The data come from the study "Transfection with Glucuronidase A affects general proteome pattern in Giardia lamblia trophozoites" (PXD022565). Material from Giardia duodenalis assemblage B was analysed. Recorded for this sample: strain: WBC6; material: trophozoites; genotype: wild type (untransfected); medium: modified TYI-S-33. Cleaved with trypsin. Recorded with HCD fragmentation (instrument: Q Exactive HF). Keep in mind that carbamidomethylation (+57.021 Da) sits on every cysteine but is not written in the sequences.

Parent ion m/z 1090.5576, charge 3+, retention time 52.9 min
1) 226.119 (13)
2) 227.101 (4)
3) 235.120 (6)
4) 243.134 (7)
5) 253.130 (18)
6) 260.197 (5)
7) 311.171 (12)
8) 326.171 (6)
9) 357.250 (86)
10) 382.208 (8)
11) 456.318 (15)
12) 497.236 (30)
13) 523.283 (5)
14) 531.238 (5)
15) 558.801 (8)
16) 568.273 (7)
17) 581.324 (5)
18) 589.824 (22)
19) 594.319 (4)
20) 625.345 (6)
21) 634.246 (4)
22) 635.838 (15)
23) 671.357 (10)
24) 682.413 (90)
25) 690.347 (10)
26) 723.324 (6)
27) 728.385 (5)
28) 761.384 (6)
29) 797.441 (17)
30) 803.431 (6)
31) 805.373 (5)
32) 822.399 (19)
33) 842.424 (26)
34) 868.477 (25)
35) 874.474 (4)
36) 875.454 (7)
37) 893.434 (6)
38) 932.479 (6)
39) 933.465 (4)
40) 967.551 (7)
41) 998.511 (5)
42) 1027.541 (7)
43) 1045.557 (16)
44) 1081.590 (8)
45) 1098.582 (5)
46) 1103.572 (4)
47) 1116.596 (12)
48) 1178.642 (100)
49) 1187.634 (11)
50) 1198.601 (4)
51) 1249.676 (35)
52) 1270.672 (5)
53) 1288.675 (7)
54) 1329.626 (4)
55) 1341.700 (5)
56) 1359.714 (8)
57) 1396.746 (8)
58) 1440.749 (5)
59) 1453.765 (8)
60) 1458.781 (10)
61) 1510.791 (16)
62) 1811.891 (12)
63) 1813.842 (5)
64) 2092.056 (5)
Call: EILKDEFGLAATAVGDEGGFAPNVADPEVPLK [95%]
Modified residues: none
Elemental formula: C147H229N35O49
Calculated mass: 3268.6503 Da
Mass error: +0.2 ppm
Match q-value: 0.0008
Identified fragments:
1) 226.119 (13) <?>
2) 227.101 (4) <internal PE>
3) 235.120 (6) <?>
4) 243.134 (7) <b2>
5) 253.130 (18) <?>
6) 260.197 (5) <y2>
7) 311.171 (12) <internal PNV>
8) 326.171 (6) <internal PEV>
9) 357.250 (86) <y3>
10) 382.208 (8) <internal APNV>
11) 456.318 (15) <y4>
12) 497.236 (30) <internal PNVAD>
13) 523.283 (5) <b9(2+)>
14) 531.238 (5) <?>
15) 558.801 (8) <b10(2+)>
16) 568.273 (7) <?>
17) 581.324 (5) <b5-18>
18) 589.824 (22) <y11(2+)>
19) 594.319 (4) <b11(2+)>
20) 625.345 (6) <y12(2+)>
21) 634.246 (4) <?>
22) 635.838 (15) <b12-18(2+)>
23) 671.357 (10) <b13-18(2+)>
24) 682.413 (90) <y6>
25) 690.347 (10) <?>
26) 723.324 (6) <?>
27) 728.385 (5) <b6>
28) 761.384 (6) <?>
29) 797.441 (17) <y7>
30) 803.431 (6) <?>
31) 805.373 (5) <?>
32) 822.399 (19) <?>
33) 842.424 (26) <?>
34) 868.477 (25) <y8>
35) 874.474 (4) <?>
36) 875.454 (7) <b7>
37) 893.434 (6) <?>
38) 932.479 (6) <b8>
39) 933.465 (4) <?>
40) 967.551 (7) <y9>
41) 998.511 (5) <?>
42) 1027.541 (7) <b9-18>
43) 1045.557 (16) <b9>
44) 1081.590 (8) <y10>
45) 1098.582 (5) <b10-18>
46) 1103.572 (4) <?>
47) 1116.596 (12) <b10>
48) 1178.642 (100) <y11>
49) 1187.634 (11) <b11>
50) 1198.601 (4) <?>
51) 1249.676 (35) <y12>
52) 1270.672 (5) <b12-18>
53) 1288.675 (7) <b12>
54) 1329.626 (4) <?>
55) 1341.700 (5) <b13-18>
56) 1359.714 (8) <b13>
57) 1396.746 (8) <y13>
58) 1440.749 (5) <?>
59) 1453.765 (8) <y14>
60) 1458.781 (10) <b14>
61) 1510.791 (16) <y15>
62) 1811.891 (12) <y18>
63) 1813.842 (5) <?>
64) 2092.056 (5) <?>